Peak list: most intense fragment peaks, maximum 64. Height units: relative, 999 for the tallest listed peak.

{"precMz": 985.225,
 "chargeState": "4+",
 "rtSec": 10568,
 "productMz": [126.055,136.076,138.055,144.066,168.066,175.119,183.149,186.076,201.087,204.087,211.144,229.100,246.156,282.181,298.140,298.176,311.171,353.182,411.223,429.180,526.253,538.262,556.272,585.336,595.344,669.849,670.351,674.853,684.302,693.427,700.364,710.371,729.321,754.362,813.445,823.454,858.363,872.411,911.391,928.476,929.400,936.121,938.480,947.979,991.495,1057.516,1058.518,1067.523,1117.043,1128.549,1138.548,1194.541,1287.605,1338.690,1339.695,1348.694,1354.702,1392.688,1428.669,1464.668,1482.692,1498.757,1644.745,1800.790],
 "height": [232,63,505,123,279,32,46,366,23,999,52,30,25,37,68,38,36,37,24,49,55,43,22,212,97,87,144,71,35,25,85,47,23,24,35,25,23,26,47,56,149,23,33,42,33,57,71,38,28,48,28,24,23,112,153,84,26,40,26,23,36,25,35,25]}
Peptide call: PKAEPMPSASSAPPASSLYSSPVN(+0.98)SSAPLAEDIDPELAR
Conf.: fairly confident
Elemental formula: C170H269N43O62S
Calculated mass: 3936.8939 Da
Matched intensity: 22%
Bond coverage: 12 of 38
Protein: Hepatocyte growth factor-regulated tyrosine kinase substrate (HGS, O14964)
Protein's organism: Homo sapiens
Residues the ladder does not order: P1-A12, P13-S20, P22-A27, P28-L29, P35-L37
Explained peaks:
| m/z | ion |
|---|---|
| 136.076 | immonium Y |
| 175.119 | y1 |
| 246.156 | y2 |
| 556.272 | y10-NH3²⁺ |
| 585.336 | y5 |
| 669.849 | y12²⁺ |
| 700.364 | y6 |
| 813.445 | y7 |
| 928.476 | y8 |
| 947.979 | y18²⁺ |
| 991.495 | y19²⁺ |
| 1057.516 | y9 |
| 1058.518 | y9 M+1 |
| 1128.549 | y10 |
| 1338.690 | y12 |
| 1339.695 | y12 M+1 |
| 1392.688 | y27²⁺ |

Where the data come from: The sample material stems from Homo sapiens. Conditions of this sample: material: cells; strain: 143B.TK- and its rho0 derivative (mixed); method: SILAC labelling, Q Exactive; silac mix: rho0 cells versus parental 143B.TK- cells. These are HCD spectra.